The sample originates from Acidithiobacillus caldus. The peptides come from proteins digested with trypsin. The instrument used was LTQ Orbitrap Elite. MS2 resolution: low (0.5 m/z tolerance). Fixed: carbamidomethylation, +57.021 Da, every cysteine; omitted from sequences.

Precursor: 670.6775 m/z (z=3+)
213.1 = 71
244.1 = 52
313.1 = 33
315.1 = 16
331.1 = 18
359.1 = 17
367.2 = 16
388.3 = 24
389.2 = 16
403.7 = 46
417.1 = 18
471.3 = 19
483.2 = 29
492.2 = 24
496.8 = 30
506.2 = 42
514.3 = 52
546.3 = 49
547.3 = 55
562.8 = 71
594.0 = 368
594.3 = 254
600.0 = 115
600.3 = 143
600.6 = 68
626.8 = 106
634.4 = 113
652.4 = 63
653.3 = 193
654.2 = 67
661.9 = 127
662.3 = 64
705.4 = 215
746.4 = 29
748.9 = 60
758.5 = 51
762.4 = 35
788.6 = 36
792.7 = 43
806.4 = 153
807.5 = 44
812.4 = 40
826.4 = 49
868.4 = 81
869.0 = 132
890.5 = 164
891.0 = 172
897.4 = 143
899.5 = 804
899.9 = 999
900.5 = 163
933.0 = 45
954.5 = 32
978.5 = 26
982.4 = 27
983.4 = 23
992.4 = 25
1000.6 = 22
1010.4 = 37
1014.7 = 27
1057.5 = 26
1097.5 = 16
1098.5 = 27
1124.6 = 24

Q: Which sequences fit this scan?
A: VIPGFMIQGGGFTADMIQK - 99%

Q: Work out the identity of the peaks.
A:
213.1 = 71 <b2>
244.1 = 52 <?>
313.1 = 33 <?>
315.1 = 16 <?>
331.1 = 18 <?>
359.1 = 17 <?>
367.2 = 16 <b4>
388.3 = 24 <y3>
389.2 = 16 <?>
403.7 = 46 <?>
417.1 = 18 <?>
471.3 = 19 <?>
483.2 = 29 <?>
492.2 = 24 <?>
496.8 = 30 <?>
506.2 = 42 <?>
514.3 = 52 <b5>
546.3 = 49 <?>
547.3 = 55 <?>
562.8 = 71 <y11++>
594.0 = 368 <b12-H2O++>
594.3 = 254 <?>
600.0 = 115 <?>
600.3 = 143 <?>
600.6 = 68 <?>
626.8 = 106 <y12++>
634.4 = 113 <y5>
652.4 = 63 <?>
653.3 = 193 <b13++>
654.2 = 67 <?>
661.9 = 127 <?>
662.3 = 64 <?>
705.4 = 215 <y6>
746.4 = 29 <b15++>
748.9 = 60 <y14++>
758.5 = 51 <b7>
762.4 = 35 <?>
788.6 = 36 <?>
792.7 = 43 <?>
806.4 = 153 <y7>
807.5 = 44 <y7 isotope>
812.4 = 40 <?>
826.4 = 49 <?>
868.4 = 81 <b17++ or b8-H2O>
869.0 = 132 <?>
890.5 = 164 <y17-H2O++>
891.0 = 172 <?>
897.4 = 143 <?>
899.5 = 804 <?>
899.9 = 999 <y17++>
900.5 = 163 <?>
933.0 = 45 <?>
954.5 = 32 <?>
978.5 = 26 <?>
982.4 = 27 <?>
983.4 = 23 <?>
992.4 = 25 <?>
1000.6 = 22 <b10>
1010.4 = 37 <y9>
1014.7 = 27 <?>
1057.5 = 26 <b11>
1097.5 = 16 <?>
1098.5 = 27 <?>
1124.6 = 24 <y11>

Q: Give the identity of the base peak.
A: m/z 899.9: y17++, the last 17 residues (PGFMIQGGGFTADMIQK), charge 2+.

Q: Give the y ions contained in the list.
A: y3, y5, y6, y7, y9, y11, y12, y14 and y17.

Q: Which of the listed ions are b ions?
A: b2, b4, b5, b7, b10, b11, b13 and b15.